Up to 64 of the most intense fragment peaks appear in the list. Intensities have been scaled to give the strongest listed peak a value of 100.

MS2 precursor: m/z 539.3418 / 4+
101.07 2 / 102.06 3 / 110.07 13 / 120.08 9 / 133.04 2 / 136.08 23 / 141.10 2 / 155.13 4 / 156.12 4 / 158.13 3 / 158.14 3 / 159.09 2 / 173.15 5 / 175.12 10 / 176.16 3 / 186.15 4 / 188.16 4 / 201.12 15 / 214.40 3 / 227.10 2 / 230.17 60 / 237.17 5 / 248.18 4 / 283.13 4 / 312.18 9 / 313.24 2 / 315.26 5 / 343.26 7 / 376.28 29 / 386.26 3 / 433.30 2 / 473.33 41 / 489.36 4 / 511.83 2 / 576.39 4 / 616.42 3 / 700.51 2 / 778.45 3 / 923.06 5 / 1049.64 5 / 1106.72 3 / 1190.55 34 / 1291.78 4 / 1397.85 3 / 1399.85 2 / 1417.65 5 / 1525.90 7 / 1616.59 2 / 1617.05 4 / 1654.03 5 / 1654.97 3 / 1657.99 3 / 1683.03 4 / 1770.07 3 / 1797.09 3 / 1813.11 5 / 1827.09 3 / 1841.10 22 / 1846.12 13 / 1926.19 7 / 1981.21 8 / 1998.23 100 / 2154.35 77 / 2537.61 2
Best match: (tmt)-LYK(tmt)GEFK(tmt)QPK(tmt) (99%)
Modified residues: a TMT 6/10/11-plex tag on the N-terminus, a TMT 6/10/11-plex tag on K3, a TMT 6/10/11-plex tag on K7 and a TMT 6/10/11-plex tag on K10
Molecular formula: C91[13C]16H172N18[15N]4O23
Precursor error: -0.1 ppm
Explained intensity: 42%
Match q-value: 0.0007
Protein: Enhancer of polycomb homolog 2 (EPC2, Q52LR7)
Location: 89-98
Observed mass: 2153.338 Da
Order taken from the database: Y2-K3, G4-E5, F6-Q8
Ion assignments: imm(Q) = 101.07; imm(E) = 102.06; imm(F) = 120.08; imm(Y) = 136.08; whole tag = 230.17; y2++ = 237.17; a1 = 315.26; b1 = 343.26; y1 = 376.28; y2 = 473.33; b5 = 1049.64; y7 = 1291.78; p = 2154.35

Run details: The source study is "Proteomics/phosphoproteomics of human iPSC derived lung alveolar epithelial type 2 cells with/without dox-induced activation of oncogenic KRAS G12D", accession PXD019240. The sample was prepared from Homo sapiens. enzyme=trypsin. The peptides were measured on Q Exactive HF-X. Processing: isotope clusters collapsed and converted to charge 1; other peaks left as measured.